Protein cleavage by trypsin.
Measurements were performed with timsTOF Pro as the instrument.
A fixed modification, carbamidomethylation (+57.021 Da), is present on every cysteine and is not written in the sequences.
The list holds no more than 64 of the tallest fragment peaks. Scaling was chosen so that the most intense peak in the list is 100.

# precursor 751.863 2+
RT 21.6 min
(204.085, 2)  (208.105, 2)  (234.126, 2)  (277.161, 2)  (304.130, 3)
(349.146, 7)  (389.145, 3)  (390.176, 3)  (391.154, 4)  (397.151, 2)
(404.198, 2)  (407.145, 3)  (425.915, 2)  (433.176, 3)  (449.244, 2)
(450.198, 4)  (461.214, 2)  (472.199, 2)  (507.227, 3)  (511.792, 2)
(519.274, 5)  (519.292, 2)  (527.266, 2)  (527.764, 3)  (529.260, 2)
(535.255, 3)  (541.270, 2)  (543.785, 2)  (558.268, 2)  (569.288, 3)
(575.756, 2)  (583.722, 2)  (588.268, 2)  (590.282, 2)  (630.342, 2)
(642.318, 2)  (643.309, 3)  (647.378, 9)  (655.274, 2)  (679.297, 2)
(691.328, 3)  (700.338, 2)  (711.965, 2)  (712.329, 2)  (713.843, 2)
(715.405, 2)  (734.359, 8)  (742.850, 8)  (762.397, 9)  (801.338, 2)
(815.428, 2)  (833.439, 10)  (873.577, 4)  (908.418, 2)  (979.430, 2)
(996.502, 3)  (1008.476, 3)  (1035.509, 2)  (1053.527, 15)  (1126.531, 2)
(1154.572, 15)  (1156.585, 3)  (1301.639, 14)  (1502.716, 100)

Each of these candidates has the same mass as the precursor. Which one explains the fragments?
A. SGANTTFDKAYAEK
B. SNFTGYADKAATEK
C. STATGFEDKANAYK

B, that is, SNFTGYADKAATEK.

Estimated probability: 99%
Peak annotations: 519.274 is y5 | 647.378 is y6 | 762.397 is y7 | 833.439 is y8 | 996.502 is y9 | 1053.527 is y10 | 527.266 is y10++ | 1154.572 is y11 | 1301.639 is y12 | 349.146 is b3 | 450.198 is b4 | 507.227 is b5 | 1126.531 is b11 | 630.342 is y6-NH3 | 815.428 is y8-H2O | 1035.509 is y10-H2O | 642.318 is y12-H2O++ | 433.176 is b4-NH3 | 742.850 is parent-H2O++ | 1502.716 is parent